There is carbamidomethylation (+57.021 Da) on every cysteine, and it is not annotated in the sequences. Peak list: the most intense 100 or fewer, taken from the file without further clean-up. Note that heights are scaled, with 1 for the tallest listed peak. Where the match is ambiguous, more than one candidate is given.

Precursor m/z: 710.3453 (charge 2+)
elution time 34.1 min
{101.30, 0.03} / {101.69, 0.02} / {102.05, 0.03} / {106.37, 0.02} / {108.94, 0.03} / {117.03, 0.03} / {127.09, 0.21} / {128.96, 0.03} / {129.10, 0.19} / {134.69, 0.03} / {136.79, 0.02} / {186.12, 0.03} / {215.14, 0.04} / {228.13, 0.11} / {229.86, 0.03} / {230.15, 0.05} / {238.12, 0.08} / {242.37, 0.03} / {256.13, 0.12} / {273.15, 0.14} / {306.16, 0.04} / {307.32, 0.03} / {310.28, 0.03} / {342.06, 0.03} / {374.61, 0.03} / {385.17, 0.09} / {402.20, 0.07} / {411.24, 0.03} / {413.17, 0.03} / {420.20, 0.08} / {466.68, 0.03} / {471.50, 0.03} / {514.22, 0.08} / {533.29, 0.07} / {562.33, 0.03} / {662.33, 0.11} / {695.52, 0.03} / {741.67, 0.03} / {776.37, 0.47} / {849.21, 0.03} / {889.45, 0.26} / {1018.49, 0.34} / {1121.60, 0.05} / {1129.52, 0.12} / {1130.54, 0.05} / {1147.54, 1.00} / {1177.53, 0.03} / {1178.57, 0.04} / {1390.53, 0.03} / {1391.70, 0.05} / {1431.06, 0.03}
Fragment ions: 306.16 y2, 420.20 y3, 533.29 y4, 662.33 y5, 776.37 y6, 889.45 y7, 1018.49 y8, 1147.54 y9, 273.15 b2, 402.20 b3, 1129.52 y9-H2O, 256.13 b2-NH3, 385.17 b3-NH3, 514.22 b4-NH3, 228.13 internal IN, 102.05 imm E
Best match: (carb)-TKEEINELNRM [90%] or TK(carb)EEINELNRM [5%]
Modified residues: carbamylation on the N-terminus; Formula: C57H98N18O22S; Calculated mass: 1418.6824 Da; Backbone bonds with an ion: 8 of 10

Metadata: The sample material stems from Homo sapiens. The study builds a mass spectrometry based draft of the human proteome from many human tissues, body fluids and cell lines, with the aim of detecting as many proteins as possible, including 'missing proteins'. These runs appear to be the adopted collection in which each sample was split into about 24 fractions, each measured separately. Fragmented by HCD.